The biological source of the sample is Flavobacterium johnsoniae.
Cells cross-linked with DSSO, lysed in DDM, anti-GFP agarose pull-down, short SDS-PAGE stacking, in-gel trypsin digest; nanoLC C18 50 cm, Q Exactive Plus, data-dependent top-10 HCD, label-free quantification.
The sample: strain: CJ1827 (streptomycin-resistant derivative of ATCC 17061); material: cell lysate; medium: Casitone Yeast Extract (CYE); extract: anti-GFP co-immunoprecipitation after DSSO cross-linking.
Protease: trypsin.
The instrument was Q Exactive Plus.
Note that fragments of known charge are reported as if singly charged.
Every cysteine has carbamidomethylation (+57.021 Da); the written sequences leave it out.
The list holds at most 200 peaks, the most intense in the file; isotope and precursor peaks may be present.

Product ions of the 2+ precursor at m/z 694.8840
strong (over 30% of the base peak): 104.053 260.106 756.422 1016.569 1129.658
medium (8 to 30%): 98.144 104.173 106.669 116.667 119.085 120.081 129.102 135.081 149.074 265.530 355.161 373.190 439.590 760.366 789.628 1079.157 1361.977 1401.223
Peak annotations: [(756.422, "y7"), (1016.569, "y9 +FL"), (1129.658, "y10 +I"), (260.106, "b2 +MQ"), (373.190, "b3 +I"), (129.102, "y1-H2O"), (355.161, "PQE internal"), (104.053, "imm. M"), (120.081, "imm. F")]
Assignment: MQIFLPQELAAK [strong, 90%]
Elemental formula: C64H105N15O17S | Theoretical neutral mass: 1387.7534 Da | Matched intensity: 65% | Cleavages seen: 3 of 11 | From protein: Peptidase M1 membrane alanine aminopeptidase domain-containing protein (SAMN05444388_104142, A0A1M5MDU4) | Protein positions: 171-182 | Precursor neutral mass: 1387.753 Da | Residues whose order the peaks leave open: M1-Q2, F4-L5, P6-K12